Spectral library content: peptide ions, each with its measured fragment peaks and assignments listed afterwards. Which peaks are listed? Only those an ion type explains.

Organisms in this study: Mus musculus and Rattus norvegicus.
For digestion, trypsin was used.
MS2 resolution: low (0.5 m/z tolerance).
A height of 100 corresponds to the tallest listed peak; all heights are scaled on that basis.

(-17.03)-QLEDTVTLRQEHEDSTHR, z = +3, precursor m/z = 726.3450
354.3 (6) "b_3"
441.4 (12) "y_7++"
469.3 (5) "b_4"
500.2 (40) "y_4"
501.3 (8) "y_4 iso1"
552.2 (22) "b_5-H2O"
609.0 (15) "y_15+++"
615.3 (25) "y_5"
616.3 (9) "y_5 iso1"
640.0 (11) "b_11-H2O++"
647.9 (28) "y_10++"
695.6 (12) "y_11-H2O++"
744.4 (18) "y_6"
745.6 (6) "y_6 iso1"
755.1 (100) "y_12++"
782.2 (14) "b_13++"
804.6 (59) "y_13++"
839.7 (13) "b_14++"
855.2 (32) "y_14++"
881.6 (11) "y_7"
912.7 (33) "y_15++"
977.3 (6) "y_16++"
1296.9 (8) "b_11"
1297.7 (6) "b_11 iso1"
Match probability: 99%